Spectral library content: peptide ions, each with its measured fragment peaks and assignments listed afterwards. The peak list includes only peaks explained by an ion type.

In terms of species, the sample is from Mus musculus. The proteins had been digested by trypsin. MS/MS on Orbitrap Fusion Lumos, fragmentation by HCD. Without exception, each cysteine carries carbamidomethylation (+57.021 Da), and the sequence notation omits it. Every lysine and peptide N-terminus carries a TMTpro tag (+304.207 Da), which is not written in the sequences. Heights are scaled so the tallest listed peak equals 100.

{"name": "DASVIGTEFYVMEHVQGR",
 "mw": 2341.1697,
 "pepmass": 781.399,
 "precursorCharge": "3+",
 "ions": [[102.055, 5, "Imm-E"], [110.071, 8, "Imm-H"], [120.081, 25, "Imm-F"], [136.076, 21, "Imm-Y"], [175.119, 4, "y1"], [232.141, 7, "y2"], [267.109, 5, "int(EH)"], [283.144, 5, "int(FY-28)"], [298.668, 7, "y5(2+)"], [311.139, 6, "int(FY)"], [360.199, 11, "y3"], [398.149, 5, "int(MEH)"], [420.242, 12, "b1"], [459.267, 14, "y4"], [491.279, 9, "b2"], [497.218, 5, "int(VMEH)"], [560.302, 12, "b3-18"], [578.311, 39, "b3"], [579.306, 9, "y5-17"], [596.327, 32, "y5"], [649.384, 14, "a4"], [659.368, 14, "b4-18"], [677.380, 100, "b4"], [725.370, 28, "y6"], [790.464, 38, "b5"], [847.486, 18, "b6"], [856.410, 57, "y7"], [930.520, 7, "b7-18"], [948.530, 8, "b7"], [955.479, 41, "y8"], [1077.578, 18, "b8"], [1118.541, 31, "y9"], [1224.649, 7, "b9"], [1265.609, 17, "y10"], [1552.726, 9, "y13"]]}
How sure: 99%

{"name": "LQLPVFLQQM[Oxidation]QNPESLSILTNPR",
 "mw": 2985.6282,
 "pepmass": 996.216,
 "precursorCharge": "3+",
 "ions": [[101.071, 7, "Imm-Q"], [120.081, 24, "Imm-F"], [175.119, 16, "y1"], [255.144, 14, "y2-17"], [272.172, 26, "y2"], [305.215, 16, "whole tag"], [314.135, 11, "int(PES)"], [390.302, 13, "a1"], [418.298, 26, "b1"], [487.261, 16, "y4"], [546.358, 47, "b2"], [600.348, 24, "y5"], [659.443, 100, "b3"], [800.464, 20, "y7"], [855.560, 32, "b5"], [1002.628, 29, "b6"], [1115.715, 21, "b7"], [1226.676, 39, "y11"]]}
How sure: 99%

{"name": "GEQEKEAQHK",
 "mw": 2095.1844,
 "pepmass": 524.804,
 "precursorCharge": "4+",
 "ions": [[101.071, 9, "Imm-Q"], [102.055, 47, "Imm-E"], [110.072, 39, "Imm-H"], [294.693, 34, "y2(2+)"], [305.214, 35, "whole tag"], [350.210, 11, "y3-17(2+)"], [362.236, 21, "b1"], [394.242, 16, "y4(2+)"], [451.320, 100, "y1"], [491.280, 25, "b2"], [588.381, 46, "y2"], [590.844, 41, "b5(2+)"], [619.337, 26, "b3"], [646.363, 15, "b6-18(2+)"], [655.366, 38, "b6(2+)"], [690.886, 31, "b7(2+)"], [699.409, 13, "y3-17"], [748.380, 13, "b4"], [754.915, 26, "b8(2+)"], [823.446, 11, "b9(2+)"]]}
How sure: 99%

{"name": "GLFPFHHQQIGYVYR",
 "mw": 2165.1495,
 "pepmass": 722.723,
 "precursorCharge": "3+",
 "ions": [[110.071, 100, "Imm-H"], [120.081, 17, "Imm-F"], [136.076, 19, "Imm-Y"], [158.092, 5, "y1-17"], [175.119, 29, "y1"], [247.130, 5, "int(HH-28)"], [266.125, 12, "int(HQ)"], [275.125, 8, "int(HH)"], [305.214, 13, "whole tag"], [321.156, 10, "y2-17"], [362.236, 10, "b1"], [382.187, 6, "int(PFH)"], [437.253, 5, "y3"], [447.325, 10, "a2"], [475.320, 37, "b2"], [502.291, 10, "b6(2+)"], [570.818, 8, "b7(2+)"], [582.302, 28, "y9(2+)"], [594.396, 13, "a3"], [600.319, 5, "y4"], [622.389, 84, "b3"], [634.847, 9, "b8(2+)"], [650.834, 13, "y10(2+)"], [657.336, 28, "y5"], [698.875, 9, "b9(2+)"], [755.418, 4, "b10(2+)"], [770.422, 25, "y6"], [772.893, 18, "y12(2+)"], [783.930, 9, "b11(2+)"], [838.515, 22, "a5"], [846.427, 10, "y13(2+)"], [866.511, 58, "b5"], [881.461, 8, "y7-17"], [898.480, 47, "y7"], [975.580, 11, "a6"], [1003.574, 21, "b6"], [1009.512, 20, "y8-17"], [1026.539, 77, "y8"], [1146.571, 5, "y9-17"], [1163.598, 56, "y9"], [1300.655, 18, "y10"], [1447.721, 7, "y11"], [1544.778, 21, "y12"]]}
How sure: 99%